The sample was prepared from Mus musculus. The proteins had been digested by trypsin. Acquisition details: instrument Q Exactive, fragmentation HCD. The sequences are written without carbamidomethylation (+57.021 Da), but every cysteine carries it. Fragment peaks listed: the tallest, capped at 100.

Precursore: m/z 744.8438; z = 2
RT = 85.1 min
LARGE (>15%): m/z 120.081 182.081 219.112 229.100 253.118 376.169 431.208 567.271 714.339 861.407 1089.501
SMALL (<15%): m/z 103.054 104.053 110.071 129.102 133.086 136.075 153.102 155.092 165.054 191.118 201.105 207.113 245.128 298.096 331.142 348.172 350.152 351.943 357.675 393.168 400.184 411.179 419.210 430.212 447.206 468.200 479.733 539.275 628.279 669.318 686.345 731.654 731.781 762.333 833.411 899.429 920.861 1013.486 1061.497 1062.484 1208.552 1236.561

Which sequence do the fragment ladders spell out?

The neutral mass of the precursor (m/z 744.8438, 2+) is 1487.673 Da.

From a start of water plus a proton (19.018), the y ions read from the C-terminal end:
y1 182.081: +163.063 = Y
y2 253.118: +71.037 = A
y3 400.184: +147.066 = F
y5 628.279: +228.095 = tentatively D + L/I, or E + V, or M + P, or N + N, order unknown
MH+ exceeds the last y ion by 860.40, corresponding to an unresolved gap

b series, read from the N-terminus, starting from a proton (1.007):
b2 298.096: +297.089 = tentatively C(+57.02) + H, order unknown
b3 411.179: +113.083 = L/I
b4 468.200: +57.021 = G
b5 567.271: +99.071 = V
b6 714.339: +147.068 = F
b7 861.407: +147.068 = F
b9 1089.501: +228.094 = tentatively D + L/I, or E + V, or M + P, or N + N, order unknown
b10 1236.561: +147.060 = F
Last b -> MH+ - H2O (whole peptide): 234.11 = tentatively A + Y, or F + S, or H + P, order unknown

What the steps support is {297.089}LGVFF{228.094}FAY; they leave the rest open. I and L are not distinguished.

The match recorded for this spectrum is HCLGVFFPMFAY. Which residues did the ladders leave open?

297.089: HC(+57.02), 297.090 by calculation
228.094: PM, 228.093 by calculation
The whole peptide comes to 1487.673 Da, against 1487.673 measured.

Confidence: firm
Fragment annotation:
imm. M: 104.053
imm. H: 110.071
imm. F: 120.081
imm. Y: 136.075
y1: 182.081
FA-CO internal: 191.118
PM-CO internal: 201.105
FA internal: 219.112
PM internal: 229.100
FP internal: 245.128
y2: 253.118
b2: 298.096
CLG internal: 331.142
MFA internal: 350.152
b6²⁺: 357.675
FPM internal: 376.169
b3-H2O: 393.168
y3: 400.184
b3: 411.179
CLGV internal: 430.212
b7²⁺: 431.208
PMFA internal: 447.206
b4: 468.200
b8²⁺: 479.733
a5: 539.275
b5: 567.271
y5: 628.279
a6: 686.345
b6: 714.339
a7: 833.411
b7: 861.407
a9: 1061.497
b9: 1089.501
b10: 1236.561